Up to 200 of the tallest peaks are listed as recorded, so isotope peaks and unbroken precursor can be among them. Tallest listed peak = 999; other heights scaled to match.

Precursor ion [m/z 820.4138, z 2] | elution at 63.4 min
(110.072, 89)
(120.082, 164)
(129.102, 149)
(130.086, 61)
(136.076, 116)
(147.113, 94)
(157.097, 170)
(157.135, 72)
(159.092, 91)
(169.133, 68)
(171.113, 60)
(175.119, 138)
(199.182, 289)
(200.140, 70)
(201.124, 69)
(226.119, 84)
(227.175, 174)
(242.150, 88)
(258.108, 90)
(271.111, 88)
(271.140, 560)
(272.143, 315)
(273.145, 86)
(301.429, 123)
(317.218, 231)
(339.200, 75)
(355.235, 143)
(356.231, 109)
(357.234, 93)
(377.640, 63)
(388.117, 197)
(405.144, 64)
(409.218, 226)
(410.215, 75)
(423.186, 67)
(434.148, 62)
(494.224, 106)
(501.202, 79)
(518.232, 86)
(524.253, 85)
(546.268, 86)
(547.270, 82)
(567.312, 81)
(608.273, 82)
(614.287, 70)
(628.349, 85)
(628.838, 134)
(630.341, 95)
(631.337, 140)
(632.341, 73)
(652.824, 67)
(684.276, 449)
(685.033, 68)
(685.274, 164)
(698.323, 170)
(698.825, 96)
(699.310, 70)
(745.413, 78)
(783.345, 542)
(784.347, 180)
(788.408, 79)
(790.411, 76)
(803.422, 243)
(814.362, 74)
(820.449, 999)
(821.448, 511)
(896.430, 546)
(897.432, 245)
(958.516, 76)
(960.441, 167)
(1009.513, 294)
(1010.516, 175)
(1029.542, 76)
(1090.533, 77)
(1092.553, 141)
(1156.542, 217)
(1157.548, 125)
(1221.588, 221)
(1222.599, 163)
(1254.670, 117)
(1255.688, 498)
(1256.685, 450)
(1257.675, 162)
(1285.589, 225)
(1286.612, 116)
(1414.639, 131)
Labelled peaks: Y immonium 136.076, y1 175.119, a2 199.182, b2 227.175, b3 355.235, internal QEM(ox) 405.144, y3 409.218, b5-CH4SO 567.312, b5-NH3 614.287, y5 684.276, y5 isotope 685.274, y11-H2O++ 698.323, y11-H2O++ isotope 698.825, y6 783.345, y6 isotope 784.347, p-CH4SO++ 788.408, y7 896.430, y7 isotope 897.432, y8 1009.513, y8 isotope 1010.516, y9-CH4SO 1092.553, y9 1156.542, y9 isotope 1157.548, y10-CH4SO 1221.588, y10-CH4SO isotope 1222.599, y10 1285.589
Peptide: LLQEM(ox)ILVC(cam)DAYR [0.99]
Mods: oxidation on M5 and carbamidomethylation on C9; Protein match: Coatomer subunit beta (copb1, Q66HV4); Position in protein: 94-106; Protein's organism: Danio rerio; Residues whose order the peaks leave open: C9-D10, A11-Y12

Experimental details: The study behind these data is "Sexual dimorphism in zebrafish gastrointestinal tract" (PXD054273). This sample is of Danio rerio origin. Sample details: material: gastrointestinal tract. The proteins were cleaved with trypsin. Data were collected with HCD fragmentation on Q Exactive HF.